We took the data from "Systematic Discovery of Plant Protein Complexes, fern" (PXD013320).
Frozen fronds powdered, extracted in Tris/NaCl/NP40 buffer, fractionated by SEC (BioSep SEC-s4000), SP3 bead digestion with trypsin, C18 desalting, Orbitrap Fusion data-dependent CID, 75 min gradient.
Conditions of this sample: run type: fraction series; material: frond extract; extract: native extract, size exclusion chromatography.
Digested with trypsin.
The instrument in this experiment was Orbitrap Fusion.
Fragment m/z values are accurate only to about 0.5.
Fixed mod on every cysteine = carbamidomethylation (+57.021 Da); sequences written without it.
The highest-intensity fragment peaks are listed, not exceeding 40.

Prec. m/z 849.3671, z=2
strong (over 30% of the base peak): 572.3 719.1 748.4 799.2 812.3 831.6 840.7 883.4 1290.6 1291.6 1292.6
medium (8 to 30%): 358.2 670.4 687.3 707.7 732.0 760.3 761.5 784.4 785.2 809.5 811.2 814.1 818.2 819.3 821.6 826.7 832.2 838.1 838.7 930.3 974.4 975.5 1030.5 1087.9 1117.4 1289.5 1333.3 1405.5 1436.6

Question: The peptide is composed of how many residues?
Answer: Residue count: 15.

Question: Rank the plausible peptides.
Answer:
1. NFFGDSFGGM(+15.99)QEAFK [99%]

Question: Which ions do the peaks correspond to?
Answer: 883.4 is y8 | 840.7 is precursor-H2O++ | 719.1 is y13++ | 1436.6 is y13 | 1333.3 is b12 | 1030.5 is y9 | 1117.4 is y10 | 1289.5 is y12

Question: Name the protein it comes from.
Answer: Uncharacterized protein (KP509_07G086100, A0A8T2UBX5), residues 211 to 225.

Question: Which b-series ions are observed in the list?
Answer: b12.

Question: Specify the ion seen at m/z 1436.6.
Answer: You are looking at y13 at m/z 1436.6, which corresponds to the last 13 residues (FGDSFGGMQEAFK), charge 1+.